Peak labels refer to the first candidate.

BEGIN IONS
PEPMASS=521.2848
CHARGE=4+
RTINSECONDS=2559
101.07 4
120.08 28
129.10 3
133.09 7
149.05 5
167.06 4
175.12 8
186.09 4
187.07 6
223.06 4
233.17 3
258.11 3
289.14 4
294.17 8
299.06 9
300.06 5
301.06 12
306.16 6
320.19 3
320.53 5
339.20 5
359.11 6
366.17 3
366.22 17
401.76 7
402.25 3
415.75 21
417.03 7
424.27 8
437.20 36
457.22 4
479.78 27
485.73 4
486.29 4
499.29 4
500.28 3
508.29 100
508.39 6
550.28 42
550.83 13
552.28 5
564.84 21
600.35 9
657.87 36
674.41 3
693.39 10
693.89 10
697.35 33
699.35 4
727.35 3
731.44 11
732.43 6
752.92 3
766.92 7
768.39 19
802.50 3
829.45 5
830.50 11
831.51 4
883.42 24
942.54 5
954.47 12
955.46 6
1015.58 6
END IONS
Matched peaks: immonium Q (101.07), immonium F (120.08), y1 (175.12), int QG (186.09), int AD (187.07), int ADA (258.11), y2-NH3 (289.14), b2 (294.17), y2 (306.16), b9³⁺ (320.19), b10³⁺ (339.20), b7²⁺ (366.22), b8²⁺ (415.75), int RPIG (424.27), y3 (437.20), b9²⁺ (479.78), b4-H2O (486.29), b10-H2O²⁺ (499.29), b10²⁺ (508.29), y4 (550.28), b11²⁺ (564.84), b12²⁺ (600.35), b13²⁺ (657.87), b6 (674.41), b14²⁺ (693.39), b14²⁺ iso1 (693.89), y5 (697.35), b7 (731.44), b15²⁺ (766.92), y6 (768.39), b8 (830.50), y7 (883.42), b10 (1015.58)
Rank 1: HRPIGLGVQGLADAFIMMR
Confidence in the match: 0.99
Alternative assignments: none
Mods: none | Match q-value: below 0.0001 | From protein: Ribonucleoside-diphosphate reductase (Celly_1670, F0RAT8) | Protein positions: 496-514 | Protein's organism: Cellulophaga lytica | Observed mass: 2081.110 Da | Order not fixed by the main ion series: H1-R2, P3-L6

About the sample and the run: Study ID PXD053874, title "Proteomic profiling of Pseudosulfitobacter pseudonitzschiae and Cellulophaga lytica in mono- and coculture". Species in the dataset: Cellulophaga lytica and Pseudosulfitobacter pseudonitzschiae. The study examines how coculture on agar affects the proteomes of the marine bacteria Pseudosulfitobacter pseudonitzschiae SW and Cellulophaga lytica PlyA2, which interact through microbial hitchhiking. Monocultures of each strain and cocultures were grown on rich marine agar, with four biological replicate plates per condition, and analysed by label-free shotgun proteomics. Recorded for this sample: material: cells from agar colonies; medium: RMAR agar (1.2% agar). For digestion, trypsin was used. Spectra were acquired by HCD fragmentation; the instrument was Orbitrap Exploris 480.